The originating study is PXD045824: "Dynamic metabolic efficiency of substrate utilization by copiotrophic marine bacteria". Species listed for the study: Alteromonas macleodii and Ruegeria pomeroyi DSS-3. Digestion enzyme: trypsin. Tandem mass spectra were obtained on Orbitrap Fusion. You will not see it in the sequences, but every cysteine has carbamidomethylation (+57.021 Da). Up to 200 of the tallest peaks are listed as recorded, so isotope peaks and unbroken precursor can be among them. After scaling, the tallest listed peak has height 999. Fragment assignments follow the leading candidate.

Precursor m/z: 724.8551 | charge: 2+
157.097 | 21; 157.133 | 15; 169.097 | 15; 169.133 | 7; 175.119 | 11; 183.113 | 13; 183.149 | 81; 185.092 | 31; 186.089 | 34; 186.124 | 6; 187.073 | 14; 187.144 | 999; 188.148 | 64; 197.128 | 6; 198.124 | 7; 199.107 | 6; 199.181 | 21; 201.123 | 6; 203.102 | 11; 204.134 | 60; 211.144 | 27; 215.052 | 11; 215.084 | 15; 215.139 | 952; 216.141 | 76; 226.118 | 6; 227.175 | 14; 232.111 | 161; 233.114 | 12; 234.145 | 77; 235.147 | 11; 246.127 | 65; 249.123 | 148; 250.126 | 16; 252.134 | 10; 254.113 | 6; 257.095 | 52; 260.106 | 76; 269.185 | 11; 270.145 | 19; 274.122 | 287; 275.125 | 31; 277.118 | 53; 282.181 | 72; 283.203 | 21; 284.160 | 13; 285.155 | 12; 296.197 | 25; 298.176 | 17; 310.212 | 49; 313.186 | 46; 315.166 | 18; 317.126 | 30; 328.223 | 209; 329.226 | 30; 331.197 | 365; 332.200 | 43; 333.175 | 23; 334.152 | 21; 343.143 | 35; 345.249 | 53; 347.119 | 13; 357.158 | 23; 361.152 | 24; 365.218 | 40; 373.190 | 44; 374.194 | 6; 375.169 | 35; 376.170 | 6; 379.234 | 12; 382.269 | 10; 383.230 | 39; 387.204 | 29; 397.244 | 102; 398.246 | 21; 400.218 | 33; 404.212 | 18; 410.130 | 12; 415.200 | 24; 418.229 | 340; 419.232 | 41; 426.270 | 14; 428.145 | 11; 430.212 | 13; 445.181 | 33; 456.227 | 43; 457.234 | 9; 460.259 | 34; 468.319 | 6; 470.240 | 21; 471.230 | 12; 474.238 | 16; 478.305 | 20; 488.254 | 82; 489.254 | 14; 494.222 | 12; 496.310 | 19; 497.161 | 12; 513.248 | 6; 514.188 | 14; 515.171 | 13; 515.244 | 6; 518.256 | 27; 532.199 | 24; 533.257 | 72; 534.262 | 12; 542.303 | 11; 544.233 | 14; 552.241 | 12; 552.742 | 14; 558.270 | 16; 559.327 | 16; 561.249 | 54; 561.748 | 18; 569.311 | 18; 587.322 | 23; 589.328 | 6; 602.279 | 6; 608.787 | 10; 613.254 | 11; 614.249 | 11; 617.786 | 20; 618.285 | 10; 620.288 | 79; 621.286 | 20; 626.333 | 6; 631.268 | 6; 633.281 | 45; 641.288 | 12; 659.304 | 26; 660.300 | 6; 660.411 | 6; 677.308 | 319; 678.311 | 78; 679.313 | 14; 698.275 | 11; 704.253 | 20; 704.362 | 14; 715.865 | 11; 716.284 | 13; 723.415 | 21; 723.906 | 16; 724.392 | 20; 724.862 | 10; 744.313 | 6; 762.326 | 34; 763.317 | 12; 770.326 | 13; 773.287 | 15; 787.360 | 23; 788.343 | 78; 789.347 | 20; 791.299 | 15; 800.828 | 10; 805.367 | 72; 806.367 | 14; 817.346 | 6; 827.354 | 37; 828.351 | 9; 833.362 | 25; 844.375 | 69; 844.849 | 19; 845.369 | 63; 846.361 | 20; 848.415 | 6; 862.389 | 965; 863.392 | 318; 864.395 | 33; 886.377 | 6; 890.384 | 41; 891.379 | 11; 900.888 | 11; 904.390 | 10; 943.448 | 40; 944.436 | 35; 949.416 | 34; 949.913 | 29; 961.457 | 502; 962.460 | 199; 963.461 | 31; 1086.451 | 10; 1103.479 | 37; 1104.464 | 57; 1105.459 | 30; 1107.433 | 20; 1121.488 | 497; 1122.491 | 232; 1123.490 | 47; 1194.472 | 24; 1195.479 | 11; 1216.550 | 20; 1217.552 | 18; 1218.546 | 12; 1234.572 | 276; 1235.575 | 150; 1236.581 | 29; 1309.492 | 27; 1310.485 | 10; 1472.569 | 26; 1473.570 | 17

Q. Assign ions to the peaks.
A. {"234.145": "y2 +SK", "331.197": "y3 +P", "418.229": "y4 +S", "533.257": "y5 +D", "620.288": "y6 +S", "677.308": "y7 +G", "805.367": "y8 +Q", "862.389": "y9 +G", "961.457": "y10 +V", "1121.488": "y11 +C", "561.249": "y11++", "1234.572": "y12 +L", "617.786": "y12++", "215.139": "b2 +TL", "328.223": "b3 +L", "488.254": "b4 +C", "587.322": "b5 +V", "313.186": "y3-H2O", "400.218": "y4-H2O", "515.244": "y5-H2O", "602.279": "y6-H2O", "659.304": "y7-H2O", "787.360": "y8-H2O", "788.343": "y8-NH3", "844.375": "y9-H2O", "943.448": "y10-H2O", "944.436": "y10-NH3", "1103.479": "y11-H2O", "1104.464": "y11-NH3", "552.241": "y11-H2O++", "608.787": "y12-H2O++", "197.128": "b2-H2O", "310.212": "b3-H2O", "470.240": "b4-H2O", "569.311": "b5-H2O", "626.333": "b6-H2O", "187.144": "a2", "460.259": "a4", "559.327": "a5", "157.097": "VG internal", "185.092": "SP internal", "186.089": "GQ internal", "199.181": "LL-CO internal", "227.175": "LL internal", "232.111": "CV-CO internal", "246.127": "LC-CO internal", "260.106": "CV internal", "274.122": "LC internal", "285.155": "VGQ internal", "317.126": "CVG internal", "347.119": "GSDS internal", "373.190": "LCV internal", "387.204": "LLC internal", "430.212": "LCVG internal", "188.148": "a2 M+1", "216.141": "b2 M+1", "233.114": "CV-CO internal M+1", "235.147": "y2 M+1", "275.125": "LC internal M+1", "329.226": "b3 M+1", "332.200": "y3 M+1", "374.194": "LCV internal M+1", "419.232": "y4 M+1", "489.254": "b4 M+1", "534.262": "y5 M+1", "552.742": "y11-H2O++ M+1", "561.748": "y11++ M+1", "618.285": "y12++ M+1", "678.311": "y7 M+1", "679.313": "y7 M+2", "789.347": "y8-NH3 M+1", "806.367": "y8 M+1", "863.392": "y9 M+1", "864.395": "y9 M+2", "962.460": "y10 M+1", "963.461": "y10 M+2", "1105.459": "y11-NH3 M+1", "1122.491": "y11 M+1", "1123.490": "y11 M+2", "1235.575": "y12 M+1", "1236.581": "y12 M+2"}

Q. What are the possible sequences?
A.
* TLLCVGQGSDSPSK (0.99)
Looks chimeric with: FEPISKYDSGCGAEDNAEGK (3+, m/z 725.32): y2 204.134, b2 277.118, y3 333.175, y4 404.212, y5 518.256, y6 633.281, y7 762.326, y8 833.362, y9 890.384, y11 1107.433, y12 1194.472, y13 1309.492